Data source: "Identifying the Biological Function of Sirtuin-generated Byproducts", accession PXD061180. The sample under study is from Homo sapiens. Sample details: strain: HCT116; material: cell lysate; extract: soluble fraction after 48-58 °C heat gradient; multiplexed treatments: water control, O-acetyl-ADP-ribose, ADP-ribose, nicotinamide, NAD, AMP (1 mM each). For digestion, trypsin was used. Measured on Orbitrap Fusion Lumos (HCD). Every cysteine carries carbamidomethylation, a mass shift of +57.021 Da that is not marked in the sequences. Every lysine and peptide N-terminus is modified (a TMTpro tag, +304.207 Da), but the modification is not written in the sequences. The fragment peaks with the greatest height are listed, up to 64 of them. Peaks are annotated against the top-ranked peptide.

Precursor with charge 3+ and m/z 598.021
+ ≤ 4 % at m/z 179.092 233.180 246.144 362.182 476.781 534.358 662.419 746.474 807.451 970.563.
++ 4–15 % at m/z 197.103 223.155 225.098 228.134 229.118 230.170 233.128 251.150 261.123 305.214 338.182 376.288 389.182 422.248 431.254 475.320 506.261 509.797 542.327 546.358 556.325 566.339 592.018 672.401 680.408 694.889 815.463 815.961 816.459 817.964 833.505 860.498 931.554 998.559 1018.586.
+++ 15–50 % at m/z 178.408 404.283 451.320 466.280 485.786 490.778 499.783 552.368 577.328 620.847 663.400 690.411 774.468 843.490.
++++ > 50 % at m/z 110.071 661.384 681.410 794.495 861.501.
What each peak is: 110.071: immonium H; 197.103: internal SH-CO; 223.155: internal HI-CO; 225.098: internal SH; 229.118: internal DL; 251.150: internal HI; 305.214: cleaved tag; 338.182: internal LSH; 376.288: a1+; 404.283: b1+; 451.320: y1+; 466.280: y5++; 475.320: b2+; 490.778: b7-H2O++; 499.783: b7++; 509.797: y6++; 534.358: y2-H2O+; 546.358: b3+; 552.368: y2+; 556.325: b8++; 566.339: y7++; 592.018: precursor-H2O+++; 620.847: b9++; 661.384: b4+; 663.400: y3-H2O+; 681.410: y3+; 694.889: y10++; 746.474: a5+; 774.468: b5+; 794.495: y4+; 833.505: a6+; 843.490: b6-H2O+; 861.501: b6+; 931.554: y5+; 970.563: a7+; 998.559: b7+; 1018.586: y6+
ID: VAADLSHIETK
Reliability: 99%
Runners-up: nothing close
Modified residues: only the fixed ones; Matched intensity: 79%; Bond coverage: 10 of 10; From protein: Malate dehydrogenase, mitochondrial (MDH2, P40926); Residues the ladder does not order: none